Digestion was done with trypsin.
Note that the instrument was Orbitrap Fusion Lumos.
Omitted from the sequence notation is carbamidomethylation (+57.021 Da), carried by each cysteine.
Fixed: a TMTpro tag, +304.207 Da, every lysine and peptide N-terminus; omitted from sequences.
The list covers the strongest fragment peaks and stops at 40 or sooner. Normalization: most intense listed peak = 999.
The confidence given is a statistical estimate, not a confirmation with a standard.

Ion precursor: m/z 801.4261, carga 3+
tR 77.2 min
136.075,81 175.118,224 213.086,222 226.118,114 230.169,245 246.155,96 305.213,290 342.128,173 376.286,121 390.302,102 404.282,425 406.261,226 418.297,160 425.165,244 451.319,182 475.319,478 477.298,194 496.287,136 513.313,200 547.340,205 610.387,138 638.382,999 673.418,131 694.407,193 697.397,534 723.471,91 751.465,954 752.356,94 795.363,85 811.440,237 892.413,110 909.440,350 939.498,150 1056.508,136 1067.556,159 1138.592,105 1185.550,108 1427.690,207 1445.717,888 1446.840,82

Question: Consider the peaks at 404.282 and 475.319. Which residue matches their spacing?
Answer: The separation is 71.037, consistent with alanine (A) at residue mass 71.037.

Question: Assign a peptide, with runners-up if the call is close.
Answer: VAYIPDETAAQQNPSPQLR (0.99)

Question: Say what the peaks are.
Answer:
175.118 y1
513.313 y4
697.397 y6
811.440 y7
939.498 y8
1067.556 y9
1138.592 y10
404.282 b1
475.319 b2
638.382 b3
751.465 b4
496.287 y4-NH3
376.286 a1
610.387 a3
723.471 a4
213.086 PD internal
226.118 PQ internal
342.128 PDE internal
136.075 imm(Y)
305.213 whole tag

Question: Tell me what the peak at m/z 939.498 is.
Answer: That peak, m/z 939.498, is y8: the last 8 residues (QNPSPQLR), charge 1+.

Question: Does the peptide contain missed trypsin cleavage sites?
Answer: The peptide contains none.